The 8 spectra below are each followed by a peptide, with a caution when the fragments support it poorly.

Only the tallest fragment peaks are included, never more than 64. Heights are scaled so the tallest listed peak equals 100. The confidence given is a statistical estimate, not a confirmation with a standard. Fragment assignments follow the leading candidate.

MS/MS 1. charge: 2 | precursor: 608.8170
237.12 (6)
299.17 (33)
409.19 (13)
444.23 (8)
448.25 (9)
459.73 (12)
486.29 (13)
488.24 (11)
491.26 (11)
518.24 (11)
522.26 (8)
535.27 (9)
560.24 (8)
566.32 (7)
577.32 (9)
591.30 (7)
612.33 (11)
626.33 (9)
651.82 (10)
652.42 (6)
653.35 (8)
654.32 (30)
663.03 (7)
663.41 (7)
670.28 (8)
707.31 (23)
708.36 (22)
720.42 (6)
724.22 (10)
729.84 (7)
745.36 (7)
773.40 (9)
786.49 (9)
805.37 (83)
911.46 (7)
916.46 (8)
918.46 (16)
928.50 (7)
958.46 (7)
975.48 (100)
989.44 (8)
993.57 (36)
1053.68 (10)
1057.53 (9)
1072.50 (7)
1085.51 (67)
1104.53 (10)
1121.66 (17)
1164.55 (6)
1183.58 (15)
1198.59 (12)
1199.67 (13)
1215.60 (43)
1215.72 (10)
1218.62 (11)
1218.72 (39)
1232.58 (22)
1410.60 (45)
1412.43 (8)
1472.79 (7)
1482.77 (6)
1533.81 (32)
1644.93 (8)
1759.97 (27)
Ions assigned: b3 (299.17); y7^2 (459.73); y8^2 (488.24); y6 (805.37); y7 (918.46); y8-NH3 (958.46); y8 (975.48)
Peptide: LQGIVFC[+57.0215]HSR
Confidence: 0.40
Also possible: other (confidence 0.60)

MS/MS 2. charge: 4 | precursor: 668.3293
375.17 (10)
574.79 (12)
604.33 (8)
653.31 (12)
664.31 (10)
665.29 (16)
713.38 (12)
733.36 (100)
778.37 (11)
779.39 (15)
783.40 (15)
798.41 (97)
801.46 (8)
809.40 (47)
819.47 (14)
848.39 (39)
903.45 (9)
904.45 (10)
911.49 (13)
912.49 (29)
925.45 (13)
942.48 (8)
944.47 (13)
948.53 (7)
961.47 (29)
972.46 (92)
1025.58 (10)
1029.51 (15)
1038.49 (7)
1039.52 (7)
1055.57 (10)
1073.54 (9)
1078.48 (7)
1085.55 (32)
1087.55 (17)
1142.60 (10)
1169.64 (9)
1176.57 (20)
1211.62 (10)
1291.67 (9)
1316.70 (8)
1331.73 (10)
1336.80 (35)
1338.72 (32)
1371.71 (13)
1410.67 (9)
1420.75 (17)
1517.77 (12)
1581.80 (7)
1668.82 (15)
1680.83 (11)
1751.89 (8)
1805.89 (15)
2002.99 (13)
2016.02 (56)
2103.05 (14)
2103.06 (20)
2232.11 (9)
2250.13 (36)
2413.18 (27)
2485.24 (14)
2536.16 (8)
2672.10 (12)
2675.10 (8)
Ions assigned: internal SFT[-18.0106]G (375.17); y7 (733.36); y8 (848.39); y16^2 (903.45); y9 (961.47); y11 (1211.62); y14 (1581.80); y15 (1668.82); y16 (1805.89); y18 (2016.02); y19 (2103.06); y20-H2O (2232.11); y20 (2250.13); y21 (2413.18)
Peptide: ADAYFSPIHSQLEHLLDPSSFT[-18.0106]GR
Confidence: 0.20
Also possible: ADAYFSPIHSQLEHLLDPS[-18.0106]SFTGR (confidence 0.10); ADAYFSPIHSQLEHLLDPSS[-18.0106]FTGR (confidence 0.10); other (confidence 0.60)

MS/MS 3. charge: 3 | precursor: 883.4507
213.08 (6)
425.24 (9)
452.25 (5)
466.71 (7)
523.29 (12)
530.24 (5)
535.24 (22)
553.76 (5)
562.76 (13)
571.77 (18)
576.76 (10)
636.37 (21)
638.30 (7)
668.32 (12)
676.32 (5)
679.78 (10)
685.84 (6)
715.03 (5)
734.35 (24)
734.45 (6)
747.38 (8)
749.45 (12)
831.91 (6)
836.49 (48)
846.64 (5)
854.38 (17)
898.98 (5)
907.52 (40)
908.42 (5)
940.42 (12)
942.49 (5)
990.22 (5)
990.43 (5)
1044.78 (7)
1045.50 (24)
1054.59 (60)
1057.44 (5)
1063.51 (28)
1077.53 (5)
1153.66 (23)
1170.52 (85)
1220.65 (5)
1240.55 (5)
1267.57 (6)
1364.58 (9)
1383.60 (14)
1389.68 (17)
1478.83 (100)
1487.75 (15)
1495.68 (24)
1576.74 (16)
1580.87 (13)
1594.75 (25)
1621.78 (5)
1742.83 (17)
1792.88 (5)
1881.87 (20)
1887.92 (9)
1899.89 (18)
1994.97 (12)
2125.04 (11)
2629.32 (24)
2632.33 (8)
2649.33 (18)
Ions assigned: internal PDIV (425.24); y4 (452.25); y5 (523.29); b10^2 (535.24); b11-H2O^2 (576.76); y6 (636.37); b6 (668.32); y7 (749.45); y8 (836.49); b8 (854.38); y9 (907.52); y10 (1054.59); y11 (1153.66); b11 (1170.52); b12 (1267.57); b13-H2O (1364.58); y14 (1478.83); b14 (1495.68); b15-H2O (1576.74); b15 (1594.75); b18-H2O (1881.87); b18 (1899.89); b19-H2O (1994.97)
Peptide: GIH[+15.9949]C[+57.0215]AIDASQTPDIVFASILAAFSK
Confidence: 0.70
Also possible: other (confidence 0.30)

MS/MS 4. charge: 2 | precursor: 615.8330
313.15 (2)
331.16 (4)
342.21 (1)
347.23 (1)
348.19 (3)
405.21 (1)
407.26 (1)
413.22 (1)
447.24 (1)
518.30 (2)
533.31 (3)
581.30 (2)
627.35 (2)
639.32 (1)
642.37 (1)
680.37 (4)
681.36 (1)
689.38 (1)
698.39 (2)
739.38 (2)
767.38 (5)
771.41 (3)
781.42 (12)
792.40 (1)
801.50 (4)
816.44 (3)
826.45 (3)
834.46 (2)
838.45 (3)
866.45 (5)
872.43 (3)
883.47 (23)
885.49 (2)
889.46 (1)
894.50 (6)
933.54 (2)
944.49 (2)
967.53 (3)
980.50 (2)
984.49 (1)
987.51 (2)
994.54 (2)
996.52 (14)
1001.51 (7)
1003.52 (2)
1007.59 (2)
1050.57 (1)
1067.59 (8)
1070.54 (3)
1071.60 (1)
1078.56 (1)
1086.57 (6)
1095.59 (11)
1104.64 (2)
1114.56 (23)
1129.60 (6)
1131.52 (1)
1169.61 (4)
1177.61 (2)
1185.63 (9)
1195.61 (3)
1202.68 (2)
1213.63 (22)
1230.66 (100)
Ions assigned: nothing assigned
Peptide: none found

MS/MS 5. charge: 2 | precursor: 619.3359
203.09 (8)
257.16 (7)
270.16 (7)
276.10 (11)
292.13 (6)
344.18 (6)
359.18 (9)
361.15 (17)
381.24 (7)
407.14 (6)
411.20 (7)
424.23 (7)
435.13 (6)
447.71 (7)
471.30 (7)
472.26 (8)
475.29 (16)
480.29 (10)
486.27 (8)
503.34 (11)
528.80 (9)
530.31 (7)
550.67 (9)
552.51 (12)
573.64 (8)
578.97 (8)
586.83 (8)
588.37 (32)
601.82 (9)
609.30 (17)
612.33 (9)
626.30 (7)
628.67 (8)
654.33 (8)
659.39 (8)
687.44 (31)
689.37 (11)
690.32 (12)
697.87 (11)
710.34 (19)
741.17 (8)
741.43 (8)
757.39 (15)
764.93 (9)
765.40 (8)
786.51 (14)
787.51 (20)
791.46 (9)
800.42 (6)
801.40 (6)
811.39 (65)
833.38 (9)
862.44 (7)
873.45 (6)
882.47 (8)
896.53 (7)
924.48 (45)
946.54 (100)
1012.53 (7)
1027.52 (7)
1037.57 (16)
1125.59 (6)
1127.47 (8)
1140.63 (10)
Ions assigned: b2 (292.13); b3-NH3 (435.13); internal C[+57.0215]VVL (472.26); y4 (475.29); y9-H2O^2 (528.80); y5 (588.37); y6 (687.44); y7 (786.51); y8 (946.54)
Peptide: YQC[+57.0215]VVLLQSK
Confidence: 0.99
Also possible: n/a

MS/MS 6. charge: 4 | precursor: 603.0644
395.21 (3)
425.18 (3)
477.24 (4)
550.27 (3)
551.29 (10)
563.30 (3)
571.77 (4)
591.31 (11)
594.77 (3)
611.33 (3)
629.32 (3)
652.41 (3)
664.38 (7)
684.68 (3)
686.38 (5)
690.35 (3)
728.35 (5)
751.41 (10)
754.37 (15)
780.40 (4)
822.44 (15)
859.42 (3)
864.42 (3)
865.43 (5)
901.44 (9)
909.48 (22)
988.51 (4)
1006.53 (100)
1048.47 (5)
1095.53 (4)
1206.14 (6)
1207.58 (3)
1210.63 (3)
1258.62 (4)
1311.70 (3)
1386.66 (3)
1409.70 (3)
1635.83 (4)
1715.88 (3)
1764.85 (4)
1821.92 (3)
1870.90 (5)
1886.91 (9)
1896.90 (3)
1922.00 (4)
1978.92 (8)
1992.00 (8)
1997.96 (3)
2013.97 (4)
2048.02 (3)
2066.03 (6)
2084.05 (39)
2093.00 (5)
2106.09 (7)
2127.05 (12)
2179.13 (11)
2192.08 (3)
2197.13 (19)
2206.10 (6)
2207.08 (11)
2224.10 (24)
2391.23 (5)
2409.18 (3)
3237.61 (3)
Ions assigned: y3 (395.21); y5 (551.29); y6 (664.38); y7 (751.41); y8 (822.44); y9 (909.48); y10 (1006.53)
Peptide: AQ[+0.9840]PSVSLGAAYRAQPSASLGVGYR isolated at M+2
Confidence: 0.55
Also possible: AQPSVSLGAAYRAQ[+0.9840]PSASLGVGYR isolated at M+2 (confidence 0.30); AQPSVSLGAAYRAQPSASLGVGYR isolated at M+3 (confidence 0.05)

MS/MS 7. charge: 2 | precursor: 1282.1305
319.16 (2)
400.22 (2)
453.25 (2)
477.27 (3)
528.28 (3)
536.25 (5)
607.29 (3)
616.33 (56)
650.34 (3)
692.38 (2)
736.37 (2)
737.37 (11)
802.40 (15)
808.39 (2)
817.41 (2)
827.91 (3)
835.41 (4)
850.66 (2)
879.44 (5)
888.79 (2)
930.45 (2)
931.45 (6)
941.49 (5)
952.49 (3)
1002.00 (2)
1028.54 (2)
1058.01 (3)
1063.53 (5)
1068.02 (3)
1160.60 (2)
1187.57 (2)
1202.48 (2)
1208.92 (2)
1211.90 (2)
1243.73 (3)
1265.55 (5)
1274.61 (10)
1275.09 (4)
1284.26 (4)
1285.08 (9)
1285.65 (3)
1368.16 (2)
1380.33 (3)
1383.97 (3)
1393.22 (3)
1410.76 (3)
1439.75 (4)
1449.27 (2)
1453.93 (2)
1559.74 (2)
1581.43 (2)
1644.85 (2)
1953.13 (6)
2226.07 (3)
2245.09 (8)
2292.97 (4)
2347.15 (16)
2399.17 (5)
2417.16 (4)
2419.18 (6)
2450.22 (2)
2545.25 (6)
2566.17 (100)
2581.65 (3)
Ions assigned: y3 (319.16); y6 (616.33); b6 (736.37); y7 (802.40); b14-NH3^2 (808.39); y8 (931.45); b18-NH3^2 (1058.01); b9 (1063.53); b19 (2245.09); b21-H2O (2399.17); b21 (2417.16)
Peptide: NTPFLYDLVM[+15.9949]THALEWPSLTAQ
Confidence: 0.75
Also possible: other (confidence 0.25)

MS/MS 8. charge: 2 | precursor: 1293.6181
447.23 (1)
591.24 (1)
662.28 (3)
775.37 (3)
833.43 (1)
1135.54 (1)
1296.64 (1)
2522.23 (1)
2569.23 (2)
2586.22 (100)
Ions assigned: y3 (447.23); b6 (591.24); b7 (662.28); b8 (775.37); y6 (833.43); y9 (1135.54); precursor (2586.22)
Peptide: TGAM[+15.9949]DVALGSGATGVFTNSSWLWNK
Confidence: 0.90
Also possible: n/a

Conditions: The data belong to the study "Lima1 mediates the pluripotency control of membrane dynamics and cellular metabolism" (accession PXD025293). The sample originates from Mus musculus. Proximity-biotinylated lysates (1 mg) digested with LysC/trypsin; biotinylated peptides enriched with anti-biotin antibody beads; C18 Stage tips; nanoElute C18 90 min gradient; timsTOF Pro positive mode PASEF. The protein sample was treated with trypsin for digestion. Instrument used: timsTOF Pro. Peaks come from MaxQuant's processed lists, in which most multiply charged fragments are given as 1+.